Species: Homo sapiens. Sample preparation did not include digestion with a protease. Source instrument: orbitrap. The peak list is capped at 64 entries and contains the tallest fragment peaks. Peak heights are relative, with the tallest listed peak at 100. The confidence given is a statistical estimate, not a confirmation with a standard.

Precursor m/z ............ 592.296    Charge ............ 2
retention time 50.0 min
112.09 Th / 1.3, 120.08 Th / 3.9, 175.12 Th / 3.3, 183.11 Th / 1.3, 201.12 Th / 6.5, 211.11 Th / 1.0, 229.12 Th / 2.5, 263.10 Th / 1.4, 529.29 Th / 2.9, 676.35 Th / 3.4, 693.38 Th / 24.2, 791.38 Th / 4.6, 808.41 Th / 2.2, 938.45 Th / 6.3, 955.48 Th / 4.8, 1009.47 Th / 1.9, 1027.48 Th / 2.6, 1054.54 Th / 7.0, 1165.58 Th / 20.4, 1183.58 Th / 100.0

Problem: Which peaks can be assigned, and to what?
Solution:
y1	175.12
y5	693.38
y6	808.41
y7	955.48
y8	1054.54
b2	229.12
b8	1009.47
y4-NH3	529.29
y5-NH3	676.35
y6-NH3	791.38
y7-NH3	938.45
b2-H2O	211.11
a2	201.12
prec	1183.58
Imm-R-NH3	112.09
Imm-F	120.08

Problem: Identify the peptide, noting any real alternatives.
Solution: EVFDFSQRR (99%)

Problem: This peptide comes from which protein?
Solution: Nuclear factor erythroid 2-related factor 2 (NFE2L2, Q16236), residues 35 to 43.

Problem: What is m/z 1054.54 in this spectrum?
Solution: It is y8 at m/z 1054.54: the last 8 residues (VFDFSQRR), charge 1+.

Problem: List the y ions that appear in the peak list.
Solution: y1, y5, y6, y7 and y8.

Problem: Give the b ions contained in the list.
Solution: b2 and b8.